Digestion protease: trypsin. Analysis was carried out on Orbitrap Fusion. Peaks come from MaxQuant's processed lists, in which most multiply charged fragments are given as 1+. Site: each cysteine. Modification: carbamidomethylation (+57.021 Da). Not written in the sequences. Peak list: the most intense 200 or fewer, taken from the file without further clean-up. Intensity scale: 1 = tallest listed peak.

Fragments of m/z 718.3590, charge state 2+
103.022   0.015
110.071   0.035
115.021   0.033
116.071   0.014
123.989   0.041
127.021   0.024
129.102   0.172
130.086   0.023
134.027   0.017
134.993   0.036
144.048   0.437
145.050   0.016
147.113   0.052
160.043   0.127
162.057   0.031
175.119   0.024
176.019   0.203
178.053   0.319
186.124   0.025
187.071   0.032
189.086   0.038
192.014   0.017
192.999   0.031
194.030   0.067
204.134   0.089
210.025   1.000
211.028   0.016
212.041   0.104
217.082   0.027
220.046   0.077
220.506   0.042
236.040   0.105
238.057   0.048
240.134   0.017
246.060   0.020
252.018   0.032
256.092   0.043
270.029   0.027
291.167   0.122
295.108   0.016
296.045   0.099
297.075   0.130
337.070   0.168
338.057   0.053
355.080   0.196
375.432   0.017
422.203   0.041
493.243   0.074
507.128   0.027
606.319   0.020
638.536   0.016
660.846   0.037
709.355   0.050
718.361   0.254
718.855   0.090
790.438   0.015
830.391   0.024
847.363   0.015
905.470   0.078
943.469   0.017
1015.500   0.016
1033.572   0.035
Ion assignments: 147.113 is y1 +K, 204.134 is y2 +G, 291.167 is y3 +S, 422.203 is y4 +M, 493.243 is y5 +A, 606.319 is y6 +I, 790.438 is y8 +AL, 905.470 is y9 +D, 1033.572 is y10 +K, 660.846 is y13 2+ +TGE, 217.082 is b2 +DT, 830.391 is b8, 943.469 is b9 +I, 129.102 is y1-H2O, 130.086 is y1-NH3, 186.124 is y2-H2O, 256.092 is b3-H2O, 189.086 is a2, 709.355 is parent-H2O 2+, 718.361 is parent 2+
Proposed peptide: DTGEKDALIAMSGK - almost certain
Molecular formula: C59H102N16O23S
Mass error: +0.7 ppm
Intensity explained: 24%
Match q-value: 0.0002
Stretches of unproven order: G3-E4, A7-L8